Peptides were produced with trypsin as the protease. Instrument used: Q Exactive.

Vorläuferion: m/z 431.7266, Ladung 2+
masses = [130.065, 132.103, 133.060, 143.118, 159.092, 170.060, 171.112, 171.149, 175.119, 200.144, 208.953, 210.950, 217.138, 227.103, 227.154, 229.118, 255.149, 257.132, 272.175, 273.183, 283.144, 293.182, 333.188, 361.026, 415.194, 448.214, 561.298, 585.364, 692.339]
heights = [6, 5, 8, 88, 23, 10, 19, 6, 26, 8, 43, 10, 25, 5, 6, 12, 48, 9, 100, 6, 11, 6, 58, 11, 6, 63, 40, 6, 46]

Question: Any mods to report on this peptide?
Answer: No, none to report.

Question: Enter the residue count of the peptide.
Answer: 8 residues.

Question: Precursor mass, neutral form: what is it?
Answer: Applying (m/z − 1.00728) × 2 yields 861.439 Da.

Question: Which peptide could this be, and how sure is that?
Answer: GIMIDTGR, 99%

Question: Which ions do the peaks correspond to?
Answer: 143.12 [a(2)], 448.21 [y(4)], 333.19 [y(3)], 692.34 [y(6)], 561.30 [y(5)], 175.12 [y(1)], 171.11 [b(2)], 229.12 [internal ID]

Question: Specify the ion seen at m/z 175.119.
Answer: m/z: 175.119 | Ion: y(1) | Description: the last residue (R), charge 1+

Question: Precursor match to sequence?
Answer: Error in ppm: +0.9 (calculated m/z 431.7262).

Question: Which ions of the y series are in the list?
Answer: y1, y3, y4, y5 and y6.

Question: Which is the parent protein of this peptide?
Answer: Beta-hexosaminidase (CC77DRAFT_1016903, A0A177DZD7, Alternaria alternata), residues 194 to 201 (other genes whose proteins hold it: 3).